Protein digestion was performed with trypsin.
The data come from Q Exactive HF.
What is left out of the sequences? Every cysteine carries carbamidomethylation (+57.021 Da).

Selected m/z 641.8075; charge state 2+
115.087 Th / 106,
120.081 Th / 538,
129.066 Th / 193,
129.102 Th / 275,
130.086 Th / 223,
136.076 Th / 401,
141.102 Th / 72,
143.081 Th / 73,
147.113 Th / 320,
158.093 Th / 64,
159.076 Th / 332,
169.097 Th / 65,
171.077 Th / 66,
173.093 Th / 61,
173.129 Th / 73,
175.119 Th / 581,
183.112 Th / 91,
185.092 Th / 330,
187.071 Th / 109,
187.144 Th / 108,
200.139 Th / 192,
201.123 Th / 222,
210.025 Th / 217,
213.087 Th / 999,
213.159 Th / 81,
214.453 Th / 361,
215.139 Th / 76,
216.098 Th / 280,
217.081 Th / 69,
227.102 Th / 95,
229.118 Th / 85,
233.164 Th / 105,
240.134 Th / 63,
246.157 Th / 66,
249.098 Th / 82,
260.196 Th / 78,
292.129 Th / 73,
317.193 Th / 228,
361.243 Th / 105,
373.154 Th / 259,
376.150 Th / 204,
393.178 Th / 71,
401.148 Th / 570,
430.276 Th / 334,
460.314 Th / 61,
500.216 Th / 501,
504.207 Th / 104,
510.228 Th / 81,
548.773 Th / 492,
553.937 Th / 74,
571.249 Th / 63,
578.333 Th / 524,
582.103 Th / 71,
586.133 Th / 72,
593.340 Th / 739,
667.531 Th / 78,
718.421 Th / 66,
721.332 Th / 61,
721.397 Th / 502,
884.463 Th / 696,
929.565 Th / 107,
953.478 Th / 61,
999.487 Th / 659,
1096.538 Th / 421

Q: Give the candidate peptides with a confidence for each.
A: DAPDYQYLAAR, secure, 99%

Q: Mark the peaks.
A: [(136.076, "immonium Y"), (158.093, "y1-NH3"), (159.076, "a2"), (175.119, "y1"), (187.071, "b2"), (246.157, "y2"), (317.193, "y3"), (376.150, "int(PDY)"), (430.276, "y4"), (504.207, "int(PDYQ)"), (548.773, "y9++"), (593.340, "y5"), (721.397, "y6"), (884.463, "y7"), (999.487, "y8"), (1096.538, "y9")]

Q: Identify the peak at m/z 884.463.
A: What appears at m/z 884.463 is y7, namely the last 7 residues (YQYLAAR), charge 1+.

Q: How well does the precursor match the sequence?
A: Compared with the calculated m/z (641.8068), the error amounts to +1.2 ppm.

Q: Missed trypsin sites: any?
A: Count: 0.